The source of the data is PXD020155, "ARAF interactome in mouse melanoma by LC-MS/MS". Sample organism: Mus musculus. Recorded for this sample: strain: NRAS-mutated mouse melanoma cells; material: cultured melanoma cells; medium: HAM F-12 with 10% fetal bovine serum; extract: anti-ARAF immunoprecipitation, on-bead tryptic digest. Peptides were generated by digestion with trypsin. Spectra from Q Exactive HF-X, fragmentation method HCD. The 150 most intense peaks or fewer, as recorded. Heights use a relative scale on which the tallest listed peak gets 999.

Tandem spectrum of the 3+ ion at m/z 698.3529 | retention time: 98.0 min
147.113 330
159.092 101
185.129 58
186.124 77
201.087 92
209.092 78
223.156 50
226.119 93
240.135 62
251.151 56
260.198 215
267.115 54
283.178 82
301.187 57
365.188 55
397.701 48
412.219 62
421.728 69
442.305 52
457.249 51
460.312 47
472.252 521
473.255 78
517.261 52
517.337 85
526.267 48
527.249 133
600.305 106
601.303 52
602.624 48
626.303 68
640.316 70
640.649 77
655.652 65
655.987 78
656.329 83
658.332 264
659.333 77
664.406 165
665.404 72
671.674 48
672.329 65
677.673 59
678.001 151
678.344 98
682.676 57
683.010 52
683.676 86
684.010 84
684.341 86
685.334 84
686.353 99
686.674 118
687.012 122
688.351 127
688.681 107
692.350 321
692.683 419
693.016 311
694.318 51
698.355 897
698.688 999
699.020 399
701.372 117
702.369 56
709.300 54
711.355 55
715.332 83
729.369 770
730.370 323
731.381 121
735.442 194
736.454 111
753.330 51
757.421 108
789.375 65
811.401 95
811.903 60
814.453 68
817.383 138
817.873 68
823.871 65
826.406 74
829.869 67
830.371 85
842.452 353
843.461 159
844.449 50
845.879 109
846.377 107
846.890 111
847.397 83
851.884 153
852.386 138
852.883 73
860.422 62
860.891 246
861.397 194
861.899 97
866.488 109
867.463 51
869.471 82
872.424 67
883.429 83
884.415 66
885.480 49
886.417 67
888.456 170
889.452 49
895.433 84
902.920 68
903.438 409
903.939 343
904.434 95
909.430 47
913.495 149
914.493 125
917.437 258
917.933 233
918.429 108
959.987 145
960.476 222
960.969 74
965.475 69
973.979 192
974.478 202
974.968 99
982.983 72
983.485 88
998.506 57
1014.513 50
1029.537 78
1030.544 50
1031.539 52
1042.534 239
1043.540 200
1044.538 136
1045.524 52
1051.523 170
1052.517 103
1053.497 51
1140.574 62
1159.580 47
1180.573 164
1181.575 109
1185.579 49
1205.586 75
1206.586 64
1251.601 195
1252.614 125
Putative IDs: unassigned
Neutral mass: 2092.037 Da